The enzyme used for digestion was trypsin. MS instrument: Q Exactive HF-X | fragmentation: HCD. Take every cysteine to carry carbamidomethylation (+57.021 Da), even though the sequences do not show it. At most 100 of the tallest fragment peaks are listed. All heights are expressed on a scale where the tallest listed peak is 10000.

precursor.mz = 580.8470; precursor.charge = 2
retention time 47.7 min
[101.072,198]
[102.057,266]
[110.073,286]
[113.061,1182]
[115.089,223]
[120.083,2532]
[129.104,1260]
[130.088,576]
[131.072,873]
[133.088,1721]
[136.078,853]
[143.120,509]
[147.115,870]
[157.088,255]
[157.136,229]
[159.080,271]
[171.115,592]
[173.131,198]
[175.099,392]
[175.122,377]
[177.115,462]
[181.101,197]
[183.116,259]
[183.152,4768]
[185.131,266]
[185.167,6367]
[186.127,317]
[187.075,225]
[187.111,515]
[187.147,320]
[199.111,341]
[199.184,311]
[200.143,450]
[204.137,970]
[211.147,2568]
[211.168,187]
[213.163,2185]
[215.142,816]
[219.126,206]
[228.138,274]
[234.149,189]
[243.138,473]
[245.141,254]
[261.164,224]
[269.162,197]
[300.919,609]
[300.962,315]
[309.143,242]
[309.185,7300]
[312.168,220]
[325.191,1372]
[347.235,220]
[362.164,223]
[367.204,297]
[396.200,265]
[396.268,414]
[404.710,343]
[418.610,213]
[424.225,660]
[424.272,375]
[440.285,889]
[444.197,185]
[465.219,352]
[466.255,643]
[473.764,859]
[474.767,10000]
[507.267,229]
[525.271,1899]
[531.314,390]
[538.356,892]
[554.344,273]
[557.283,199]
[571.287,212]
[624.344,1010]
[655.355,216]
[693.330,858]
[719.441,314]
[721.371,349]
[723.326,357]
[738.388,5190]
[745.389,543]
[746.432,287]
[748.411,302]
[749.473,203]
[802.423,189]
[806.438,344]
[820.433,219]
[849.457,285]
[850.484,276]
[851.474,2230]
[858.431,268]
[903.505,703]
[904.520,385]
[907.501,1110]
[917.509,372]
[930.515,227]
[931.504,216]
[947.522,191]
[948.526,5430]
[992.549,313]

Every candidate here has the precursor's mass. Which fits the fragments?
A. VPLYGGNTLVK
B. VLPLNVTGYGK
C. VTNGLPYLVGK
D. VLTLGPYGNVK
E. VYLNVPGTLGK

Option B. Totals of matched b and y ions: 3 for A, 11 for B, 3 for C, 4 for D and 2 for E.

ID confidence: secure
Peak labels:
474.767: y9++
185.167: a2
948.526: y9
738.388: y7
183.152: LP-CO internal
211.147: LP internal
851.474: y8
213.163: b2
525.271: y5
325.191: PLN internal
129.104: y1-H2O
624.344: y6
204.137: y2
147.115: y1
136.078: Y immonium
424.225: y4
466.255: y9-NH3++
130.088: y1-NH3
187.111: y2-NH3
200.143: LN-CO internal
531.314: y10++
186.127: y2-H2O
367.204: y3
228.138: LN internal
159.080: TG internal
507.267: y5-H2O
930.515: y9-H2O
931.504: y9-NH3
Apparently also in the isolation window: AAIGMTLTGTVK (2+), giving y3 347.235, y7 719.441, y8 850.484, y9 907.501